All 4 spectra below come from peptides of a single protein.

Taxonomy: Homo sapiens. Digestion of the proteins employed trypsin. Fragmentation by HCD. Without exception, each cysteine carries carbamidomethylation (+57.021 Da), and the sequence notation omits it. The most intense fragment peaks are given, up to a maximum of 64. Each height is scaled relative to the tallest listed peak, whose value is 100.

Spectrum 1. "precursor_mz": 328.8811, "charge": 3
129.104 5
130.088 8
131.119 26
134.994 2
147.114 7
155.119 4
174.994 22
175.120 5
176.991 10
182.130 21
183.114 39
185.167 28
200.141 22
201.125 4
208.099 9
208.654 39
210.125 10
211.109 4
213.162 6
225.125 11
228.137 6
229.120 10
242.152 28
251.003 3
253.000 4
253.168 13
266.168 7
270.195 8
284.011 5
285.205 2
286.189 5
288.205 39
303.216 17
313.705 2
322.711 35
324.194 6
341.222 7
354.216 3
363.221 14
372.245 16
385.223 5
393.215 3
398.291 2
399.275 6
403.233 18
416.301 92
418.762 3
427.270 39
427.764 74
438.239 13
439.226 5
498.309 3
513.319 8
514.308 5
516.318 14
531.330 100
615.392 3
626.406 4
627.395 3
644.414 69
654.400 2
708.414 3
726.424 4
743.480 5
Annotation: {"y1 +K": 147.114, "y2 +R": 303.216, "y3 +L": 416.301, "y3^2": 208.654, "y4 +D": 531.330, "y4^2": 266.168, "y5 +L": 644.414, "y5^2": 322.711, "y6 +V": 743.480, "y6^2": 372.245, "b2 +LQ": 242.152, "b3 +V": 341.222, "y1-H2O": 129.104, "y1-NH3": 130.088, "y2-H2O": 285.205, "y2-NH3": 286.189, "y3-H2O": 398.291, "y3-NH3": 399.275, "y3-NH3^2": 200.141, "y4-H2O": 513.319, "y5-H2O": 626.406, "y5-H2O^2": 313.705, "y7-H2O^2": 427.270, "y7-NH3^2": 427.764, "b2-NH3": 225.125, "b3-NH3": 324.194, "internal VL-CO": 185.167, "internal LD-CO": 201.125, "internal VL": 213.162, "internal QV": 228.137, "internal LD": 229.120, "internal LR": 270.195, "internal DLR": 385.223, "internal LDLR": 498.309}
Rank 1: LQVLDLRK
Confidence in the match: 99%
Other candidates: -

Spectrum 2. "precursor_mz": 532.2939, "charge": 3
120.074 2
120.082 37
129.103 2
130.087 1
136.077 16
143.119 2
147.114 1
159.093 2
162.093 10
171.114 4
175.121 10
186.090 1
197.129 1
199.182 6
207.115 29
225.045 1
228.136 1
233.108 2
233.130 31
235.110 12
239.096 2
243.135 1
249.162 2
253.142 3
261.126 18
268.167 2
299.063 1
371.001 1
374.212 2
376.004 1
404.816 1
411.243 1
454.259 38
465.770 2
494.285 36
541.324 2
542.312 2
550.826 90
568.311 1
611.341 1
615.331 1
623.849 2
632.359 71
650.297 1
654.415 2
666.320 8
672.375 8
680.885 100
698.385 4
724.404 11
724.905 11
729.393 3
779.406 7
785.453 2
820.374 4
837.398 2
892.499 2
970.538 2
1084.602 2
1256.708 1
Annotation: {"y1 +R": 175.121, "y7^2": 465.770, "y8^2 +G": 494.285, "y9^2 +L": 550.826, "y10^2 +Y": 632.359, "y11^2 +P": 680.885, "y11^3": 454.259, "y12^2 +S": 724.404, "b2 +FS": 235.110, "y4-NH3": 541.324, "y5-NH3": 654.415, "y6-NH3": 785.453, "y8-NH3": 970.538, "y9-NH3^2": 542.312, "y10-NH3^2": 623.849, "y11-NH3^2": 672.375, "a2": 207.115, "internal LG-CO": 143.119, "internal LG": 171.114, "internal GQ": 186.090, "internal IN": 228.136, "internal PY-CO": 233.130, "internal PY": 261.126, "internal PYL": 374.212, "imm(F)": 120.082, "imm(Y)": 136.077, "y12^2 isotope": 724.905}
Rank 1: FSPYLGQMINLRR
Confidence in the match: 99%
Other candidates: -

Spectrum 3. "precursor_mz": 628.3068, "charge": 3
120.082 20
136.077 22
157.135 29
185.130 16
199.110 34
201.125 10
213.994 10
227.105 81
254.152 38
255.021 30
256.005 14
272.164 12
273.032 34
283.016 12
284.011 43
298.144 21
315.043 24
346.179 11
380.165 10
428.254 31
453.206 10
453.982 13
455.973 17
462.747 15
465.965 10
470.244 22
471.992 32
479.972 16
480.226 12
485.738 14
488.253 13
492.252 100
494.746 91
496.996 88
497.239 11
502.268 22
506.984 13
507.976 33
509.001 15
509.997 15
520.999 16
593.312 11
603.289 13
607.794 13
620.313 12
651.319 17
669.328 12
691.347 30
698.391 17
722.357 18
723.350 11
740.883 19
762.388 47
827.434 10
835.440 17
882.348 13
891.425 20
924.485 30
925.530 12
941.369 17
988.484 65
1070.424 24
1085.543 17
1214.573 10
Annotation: {"y4": 492.252, "y5 +Q": 620.313, "y6 +A": 691.347, "y6^2": 346.179, "y7 +A": 762.388, "y8 +E": 891.425, "y9 +P": 988.484, "y9^2": 494.746, "y11 +PE": 1214.573, "y11^2": 607.794, "b3 +ASL": 272.164, "b6 +YSF": 669.328, "y4-CH4SO": 428.254, "y5-NH3": 603.289, "y7-CH4SO": 698.391, "y8-CH4SO": 827.434, "y9-CH4SO": 924.485, "y9-CH4SO^2": 462.747, "y9-H2O^2": 485.738, "b3-H2O": 254.152, "b6-H2O": 651.319, "internal PEA": 298.144, "internal PEAAQ": 497.239, "imm(F)": 120.082, "imm(Y)": 136.077}
Rank 1: ASLYSFPEPEAAQPM[+15.9949]TK
Confidence in the match: 99%
Other candidates: -

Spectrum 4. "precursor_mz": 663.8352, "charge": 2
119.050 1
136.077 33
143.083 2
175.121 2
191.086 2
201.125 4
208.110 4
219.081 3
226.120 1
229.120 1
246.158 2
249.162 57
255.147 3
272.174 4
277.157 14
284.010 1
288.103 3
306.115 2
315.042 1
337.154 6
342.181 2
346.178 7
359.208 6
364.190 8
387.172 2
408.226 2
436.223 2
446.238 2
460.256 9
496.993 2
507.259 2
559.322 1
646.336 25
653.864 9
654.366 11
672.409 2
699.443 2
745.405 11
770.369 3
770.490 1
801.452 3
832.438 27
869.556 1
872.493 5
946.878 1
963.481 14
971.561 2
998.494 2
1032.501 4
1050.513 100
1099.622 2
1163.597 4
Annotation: {"y1 +R": 175.121, "y2 +P": 272.174, "y3 +S": 359.208, "y4 +T": 460.256, "y5 +W": 646.336, "y6 +V": 745.405, "y7 +S": 832.438, "y8 +M": 963.481, "y9 +S": 1050.513, "y10 +I": 1163.597, "b2 +YI": 277.157, "b3 +S": 364.190, "y2-NH3": 255.147, "y3-NH3": 342.181, "y9-H2O": 1032.501, "b3-H2O": 346.178, "a2": 249.162, "internal SM-CO": 191.086, "internal IS": 201.125, "internal SM": 219.081, "internal SMS-H2O": 288.103, "internal SMS": 306.115, "imm(Y)": 136.077}
Rank 1: YISMSVWTSPR
Confidence in the match: 99%
Other candidates: -

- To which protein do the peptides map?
  Melanoma antigen preferentially expressed in tumors (PRAME, P78395).

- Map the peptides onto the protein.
  YISMSVWTSPR (14-24), LQVLDLRK (119-126), ASLYSFPEPEAAQPMTK (141-157), FSPYLGQMINLRR (252-264).

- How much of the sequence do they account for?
  They cover 49 of 509 residues (10%).